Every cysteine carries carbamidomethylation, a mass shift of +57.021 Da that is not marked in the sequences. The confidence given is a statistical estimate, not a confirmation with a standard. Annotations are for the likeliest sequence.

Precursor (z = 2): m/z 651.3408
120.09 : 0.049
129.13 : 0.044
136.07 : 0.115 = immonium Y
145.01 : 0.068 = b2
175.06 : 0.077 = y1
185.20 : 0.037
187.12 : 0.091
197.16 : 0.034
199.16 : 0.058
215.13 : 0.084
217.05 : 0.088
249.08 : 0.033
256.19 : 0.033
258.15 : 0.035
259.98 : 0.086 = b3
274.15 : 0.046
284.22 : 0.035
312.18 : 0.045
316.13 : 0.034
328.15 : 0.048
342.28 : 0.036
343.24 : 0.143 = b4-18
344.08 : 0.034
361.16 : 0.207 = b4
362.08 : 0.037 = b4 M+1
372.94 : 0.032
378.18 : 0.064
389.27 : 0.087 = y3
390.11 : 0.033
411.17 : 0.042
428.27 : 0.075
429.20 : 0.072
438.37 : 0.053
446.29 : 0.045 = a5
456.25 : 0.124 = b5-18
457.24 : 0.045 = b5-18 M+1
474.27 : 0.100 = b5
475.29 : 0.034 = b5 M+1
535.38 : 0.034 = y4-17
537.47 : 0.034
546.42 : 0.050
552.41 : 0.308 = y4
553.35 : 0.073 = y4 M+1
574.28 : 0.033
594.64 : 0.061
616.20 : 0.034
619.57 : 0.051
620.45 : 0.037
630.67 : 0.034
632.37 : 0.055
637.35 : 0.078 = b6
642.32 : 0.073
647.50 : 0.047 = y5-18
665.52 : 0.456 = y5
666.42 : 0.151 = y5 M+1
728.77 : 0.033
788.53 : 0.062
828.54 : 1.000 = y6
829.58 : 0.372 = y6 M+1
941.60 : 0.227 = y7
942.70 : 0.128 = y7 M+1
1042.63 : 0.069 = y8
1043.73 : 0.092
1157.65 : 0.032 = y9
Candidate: SGDTLYLYTLR - 99%
Mods: none; Calculated mass: 1300.6663 Da; Precursor mass error: +0.6 ppm; Source protein: Ubiquitin-like domain-containing protein (TGME49_278780, S8ESJ2); Residues: 217-227; Taxon: Toxoplasma gondii; Residues the ladder does not order: S1-G2, T9-L10

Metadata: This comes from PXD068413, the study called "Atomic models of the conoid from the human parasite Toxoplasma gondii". Taxonomy: Toxoplasma gondii. enzyme=trypsin. Recorded on Orbitrap Eclipse. The fragment scans are low resolution (about ±0.5 m/z).